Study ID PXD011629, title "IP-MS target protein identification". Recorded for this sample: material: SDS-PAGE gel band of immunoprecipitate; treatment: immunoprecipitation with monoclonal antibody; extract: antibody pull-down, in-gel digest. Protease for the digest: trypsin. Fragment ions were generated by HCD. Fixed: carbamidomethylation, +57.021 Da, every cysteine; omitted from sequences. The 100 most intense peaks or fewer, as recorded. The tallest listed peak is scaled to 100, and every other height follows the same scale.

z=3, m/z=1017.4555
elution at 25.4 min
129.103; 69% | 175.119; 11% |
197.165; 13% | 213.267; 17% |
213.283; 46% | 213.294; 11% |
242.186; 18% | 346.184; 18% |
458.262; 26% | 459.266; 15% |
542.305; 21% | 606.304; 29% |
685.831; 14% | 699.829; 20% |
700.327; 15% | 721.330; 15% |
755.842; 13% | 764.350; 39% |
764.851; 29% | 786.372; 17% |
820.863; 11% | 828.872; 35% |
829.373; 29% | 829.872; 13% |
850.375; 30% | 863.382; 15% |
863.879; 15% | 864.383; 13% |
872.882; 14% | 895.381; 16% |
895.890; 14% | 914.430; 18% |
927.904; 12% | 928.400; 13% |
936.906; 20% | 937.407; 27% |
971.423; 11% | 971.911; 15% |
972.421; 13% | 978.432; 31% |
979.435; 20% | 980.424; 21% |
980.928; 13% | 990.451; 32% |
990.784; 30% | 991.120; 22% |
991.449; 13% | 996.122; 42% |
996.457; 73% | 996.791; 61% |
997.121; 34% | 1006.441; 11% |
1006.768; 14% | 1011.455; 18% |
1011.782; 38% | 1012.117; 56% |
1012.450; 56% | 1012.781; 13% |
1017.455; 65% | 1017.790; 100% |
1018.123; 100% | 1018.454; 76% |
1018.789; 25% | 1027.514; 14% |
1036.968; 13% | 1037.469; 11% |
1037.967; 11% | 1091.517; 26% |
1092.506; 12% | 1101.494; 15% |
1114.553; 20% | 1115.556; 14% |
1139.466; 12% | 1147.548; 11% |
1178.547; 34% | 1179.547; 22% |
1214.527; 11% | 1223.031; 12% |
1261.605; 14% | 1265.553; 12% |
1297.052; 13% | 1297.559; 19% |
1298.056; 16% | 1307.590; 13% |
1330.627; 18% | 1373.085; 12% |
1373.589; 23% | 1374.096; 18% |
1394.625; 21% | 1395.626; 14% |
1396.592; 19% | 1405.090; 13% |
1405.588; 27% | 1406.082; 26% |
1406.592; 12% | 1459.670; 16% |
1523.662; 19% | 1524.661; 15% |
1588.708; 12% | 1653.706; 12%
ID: KLTDTSKDEENHEESESLQEDM[+15.9949]LGNR (prob. 99%)
Chemical formula: C121H196N36O54S | Calculated monoisotopic mass: 3049.3418 Da | Matched intensity: 81% | From protein: Cell division cycle and apoptosis regulator protein 1 (CCAR1, Q8IX12) | Species: Homo sapiens | Neutral mass: 3049.345 Da
Fragment annotation:
y1	175.119
y3	346.184
y5	606.304
y6	721.330
y7	850.375
y8	978.432
y9	1091.517
y10	1178.547
y11	1307.590
y12	1394.625
y13	1523.662
y15++	895.381
y22++	1297.052
y24++	1405.090
b2	242.186
b4	458.262
b10	1147.548
b12++	699.829
b13++	764.350
b14++	828.872
b16++	936.906
b17++	980.424
b18++	1036.968
b21++	1223.031
y5-CH4SO	542.305
y7-CH4SO	786.372
y8-CH4SO	914.430
y9-CH4SO	1027.514
y10-CH4SO	1114.553
y12-CH4SO	1330.627
y13-CH4SO	1459.670
y14-CH4SO	1588.708
b13-NH3++	755.842
b15-H2O++	863.382
b16-H2O++	927.904
b17-H2O++	971.423
b17-NH3++	971.911
b21-NH3++	1214.527
b24-NH3++	1373.085
prec-CH4SO+++	996.122
prec-H2O+++	1011.455
prec-NH3+++	1011.782
prec+++	1017.455
b4 13C	459.266
b12++ 13C	700.327
b13++ 13C	764.851
b14++ 13C	829.373
b14++ 13C2	829.872
b15-H2O++ 13C	863.879
b15-H2O++ 13C2	864.383
y15++ 13C	895.890
b16-H2O++ 13C	928.400
b16++ 13C	937.407
y8 13C	979.435
b17++ 13C	980.928
prec-CH4SO+++ 13C	996.457
prec-CH4SO+++ 13C2	996.791
prec-CH4SO+++ 13C3	997.121
prec-NH3+++ 13C	1012.117
prec-NH3+++ 13C2	1012.450
prec-NH3+++ 13C3	1012.781
prec+++ 13C	1017.790
prec+++ 13C2	1018.123
prec+++ 13C3	1018.454
b18++ 13C	1037.469
b18++ 13C2	1037.967
y10-CH4SO 13C	1115.556
y10 13C	1179.547
y22++ 13C	1297.559
y22++ 13C2	1298.056
b24-NH3++ 13C	1373.589
b24-NH3++ 13C2	1374.096
y12 13C	1395.626
y24++ 13C	1405.588
y24++ 13C2	1406.082
y24++ 13C3	1406.592
y13 13C	1524.661